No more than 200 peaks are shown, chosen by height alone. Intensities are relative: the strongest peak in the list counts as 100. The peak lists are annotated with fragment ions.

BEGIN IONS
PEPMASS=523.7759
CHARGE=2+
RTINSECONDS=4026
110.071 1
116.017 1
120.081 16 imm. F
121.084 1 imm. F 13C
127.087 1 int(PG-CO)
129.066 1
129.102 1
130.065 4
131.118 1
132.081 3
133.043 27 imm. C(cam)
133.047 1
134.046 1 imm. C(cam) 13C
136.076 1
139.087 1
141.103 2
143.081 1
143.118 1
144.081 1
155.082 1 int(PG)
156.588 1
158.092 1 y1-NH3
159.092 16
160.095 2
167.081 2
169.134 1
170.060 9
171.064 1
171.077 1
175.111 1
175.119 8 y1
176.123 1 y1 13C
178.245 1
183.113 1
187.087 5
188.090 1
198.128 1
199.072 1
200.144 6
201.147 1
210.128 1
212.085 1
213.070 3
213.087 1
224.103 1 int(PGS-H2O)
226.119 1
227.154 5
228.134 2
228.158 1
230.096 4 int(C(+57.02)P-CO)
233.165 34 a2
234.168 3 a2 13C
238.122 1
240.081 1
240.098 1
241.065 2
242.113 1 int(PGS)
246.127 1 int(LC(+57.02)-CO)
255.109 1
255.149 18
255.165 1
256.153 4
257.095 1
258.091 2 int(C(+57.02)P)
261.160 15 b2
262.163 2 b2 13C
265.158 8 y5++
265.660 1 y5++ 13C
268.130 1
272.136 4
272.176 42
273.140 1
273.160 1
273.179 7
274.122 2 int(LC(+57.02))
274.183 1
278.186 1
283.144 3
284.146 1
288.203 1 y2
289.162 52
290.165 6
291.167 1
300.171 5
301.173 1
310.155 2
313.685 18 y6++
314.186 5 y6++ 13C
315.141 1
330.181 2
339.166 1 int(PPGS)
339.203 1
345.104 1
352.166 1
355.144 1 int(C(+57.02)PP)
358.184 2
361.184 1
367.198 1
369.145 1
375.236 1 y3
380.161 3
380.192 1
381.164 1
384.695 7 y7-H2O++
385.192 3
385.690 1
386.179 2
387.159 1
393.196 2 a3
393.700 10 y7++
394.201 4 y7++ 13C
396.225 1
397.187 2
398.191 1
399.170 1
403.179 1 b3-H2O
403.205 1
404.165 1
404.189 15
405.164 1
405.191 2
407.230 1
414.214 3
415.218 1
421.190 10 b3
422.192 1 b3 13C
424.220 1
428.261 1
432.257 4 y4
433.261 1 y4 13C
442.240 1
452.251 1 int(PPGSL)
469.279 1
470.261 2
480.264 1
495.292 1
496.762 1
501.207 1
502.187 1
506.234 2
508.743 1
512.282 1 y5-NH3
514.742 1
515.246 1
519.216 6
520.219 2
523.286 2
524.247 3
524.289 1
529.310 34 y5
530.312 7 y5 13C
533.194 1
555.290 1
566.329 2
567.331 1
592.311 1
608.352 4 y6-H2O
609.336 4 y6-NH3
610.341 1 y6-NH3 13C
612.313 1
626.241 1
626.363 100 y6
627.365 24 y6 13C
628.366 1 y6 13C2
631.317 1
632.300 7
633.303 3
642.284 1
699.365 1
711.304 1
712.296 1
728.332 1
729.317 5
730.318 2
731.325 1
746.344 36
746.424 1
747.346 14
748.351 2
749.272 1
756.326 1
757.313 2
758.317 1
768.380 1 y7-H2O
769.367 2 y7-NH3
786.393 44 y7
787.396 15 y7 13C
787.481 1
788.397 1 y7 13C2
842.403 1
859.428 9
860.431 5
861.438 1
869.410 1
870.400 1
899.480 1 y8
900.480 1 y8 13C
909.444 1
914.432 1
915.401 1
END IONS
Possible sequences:
* FLC(+57.02)PPGSLR | confident
Formula: C47H75N13O12S; Explained intensity: 51%; Cleavages seen: 8 of 8; Neutral mass: 1045.537 Da

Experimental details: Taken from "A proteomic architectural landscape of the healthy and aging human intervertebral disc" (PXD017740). The biological source of the sample is Homo sapiens. Sample conditions: material: intervertebral disc; extract: 4M guanidine hydrochloride extract, tryptic peptides; fraction: high pH reversed-phase fraction 2. Enzymatic digestion was performed using trypsin. Data were collected with HCD fragmentation on Orbitrap Fusion Lumos.